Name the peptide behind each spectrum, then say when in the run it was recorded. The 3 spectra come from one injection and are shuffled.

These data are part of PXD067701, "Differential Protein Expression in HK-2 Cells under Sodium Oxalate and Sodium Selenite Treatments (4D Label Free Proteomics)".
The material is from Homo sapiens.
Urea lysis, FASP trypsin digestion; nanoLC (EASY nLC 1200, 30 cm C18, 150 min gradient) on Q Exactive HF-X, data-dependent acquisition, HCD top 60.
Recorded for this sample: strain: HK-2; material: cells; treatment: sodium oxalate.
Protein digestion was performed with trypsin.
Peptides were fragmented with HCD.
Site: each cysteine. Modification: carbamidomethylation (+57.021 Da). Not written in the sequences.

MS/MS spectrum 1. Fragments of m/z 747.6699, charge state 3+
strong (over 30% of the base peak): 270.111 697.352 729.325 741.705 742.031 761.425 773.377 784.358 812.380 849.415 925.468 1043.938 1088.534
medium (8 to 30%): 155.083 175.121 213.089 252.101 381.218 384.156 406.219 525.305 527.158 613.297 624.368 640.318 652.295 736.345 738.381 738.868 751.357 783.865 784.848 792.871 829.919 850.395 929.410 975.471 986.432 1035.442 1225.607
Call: GPDNCIQCAHYIDGPHCVK (prob. 99%)
Assigned peaks: y3 406.219, y5 640.318, y6 697.352, y7 812.380, y8 925.468, y9 1088.534, y10 1225.607, y10(2+) 613.297, y13(2+) 792.871, y14(2+) 849.415, y15(2+) 929.410, y16(2+) 986.432, y17(2+) 1043.938, b2 155.083, b3 270.111, b4 384.156, y13-H2O(2+) 783.865, y13-NH3(2+) 784.358, y17-NH3(2+) 1035.442, b3-H2O 252.101, b5-NH3 527.158, int. PD 213.089
tR = 19.5 min

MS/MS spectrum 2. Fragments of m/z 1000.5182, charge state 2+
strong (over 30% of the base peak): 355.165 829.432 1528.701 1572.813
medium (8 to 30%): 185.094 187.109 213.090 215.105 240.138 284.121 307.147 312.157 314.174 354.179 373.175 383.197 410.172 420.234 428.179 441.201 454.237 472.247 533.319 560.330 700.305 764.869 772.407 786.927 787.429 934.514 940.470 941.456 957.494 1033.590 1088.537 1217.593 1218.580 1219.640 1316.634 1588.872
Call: DPSQPQQWVSSQVLLCK (prob. 99%)
Assigned peaks: y2 307.147, y3 420.234, y4 533.319, y8 934.514, y9 1033.590, y10 1219.640, y13 1572.813, y13(2+) 786.927, b2 213.090, b4 428.179, b4-H2O 410.172, a2 185.094, int. QPQ 354.179, y13(2+) M+1 787.429
tR = 78.3 min

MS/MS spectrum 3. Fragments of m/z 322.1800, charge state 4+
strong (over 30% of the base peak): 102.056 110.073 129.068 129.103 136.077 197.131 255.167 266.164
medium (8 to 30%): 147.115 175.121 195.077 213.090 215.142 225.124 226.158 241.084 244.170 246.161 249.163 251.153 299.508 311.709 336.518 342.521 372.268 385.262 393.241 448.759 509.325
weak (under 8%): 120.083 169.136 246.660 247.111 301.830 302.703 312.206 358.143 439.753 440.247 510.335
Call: EIEEYIHKPK (prob. 99%)
Assigned peaks: y1 147.115, y2 244.170, y3 372.268, y4 509.325, y4(2+) 255.167, y5(2+) 311.709, y6(2+) 393.241, y1-H2O 129.103, y2-H2O 226.158, y7-H2O(2+) 448.759, b2-H2O 225.124, a1 102.056, a2 215.142, int. IH 251.153, int. HK 266.164, immonium H 110.073, immonium Y 136.077
tR = 18.2 min